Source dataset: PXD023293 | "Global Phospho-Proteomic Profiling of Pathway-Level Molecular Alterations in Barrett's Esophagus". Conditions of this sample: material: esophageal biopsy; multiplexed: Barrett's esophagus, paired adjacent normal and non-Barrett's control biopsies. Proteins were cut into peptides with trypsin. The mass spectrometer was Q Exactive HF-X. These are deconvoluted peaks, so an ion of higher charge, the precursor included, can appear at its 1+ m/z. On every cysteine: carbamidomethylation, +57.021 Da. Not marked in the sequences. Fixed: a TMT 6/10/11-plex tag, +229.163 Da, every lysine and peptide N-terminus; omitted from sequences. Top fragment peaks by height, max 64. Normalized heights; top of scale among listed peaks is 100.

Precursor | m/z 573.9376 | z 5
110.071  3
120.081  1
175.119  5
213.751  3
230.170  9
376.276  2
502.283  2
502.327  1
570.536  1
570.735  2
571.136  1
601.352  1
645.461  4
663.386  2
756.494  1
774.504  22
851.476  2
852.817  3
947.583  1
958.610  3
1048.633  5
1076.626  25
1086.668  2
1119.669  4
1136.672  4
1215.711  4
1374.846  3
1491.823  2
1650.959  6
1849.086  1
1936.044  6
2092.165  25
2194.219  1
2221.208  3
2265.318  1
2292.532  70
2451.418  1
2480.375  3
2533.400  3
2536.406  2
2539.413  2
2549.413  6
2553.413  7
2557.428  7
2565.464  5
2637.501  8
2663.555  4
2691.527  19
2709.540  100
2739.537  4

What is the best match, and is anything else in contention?
ANSVKQEFEKQDELKR
Chance of being right: 99%
Alternatives: none

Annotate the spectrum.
{"F immonium": 120.081, "y(1)": 175.119, "whole tag": 230.170, "b(3)": 502.283, "precursor-NH3 5+": 570.536, "precursor-NH3 5+ isotope": 570.735, "b(4)": 601.352, "y(3)": 645.461, "y(4)-H2O": 756.494, "y(4)": 774.504, "b(5)": 958.610, "b(6)": 1086.668, "b(7)": 1215.711, "y(7)": 1374.846, "b(9)": 1491.823, "y(9)": 1650.959, "b(10)": 1849.086, "b(12)": 2092.165, "b(13)": 2221.208, "y(12)": 2265.318, "y(14)": 2451.418, "y(15)": 2565.464}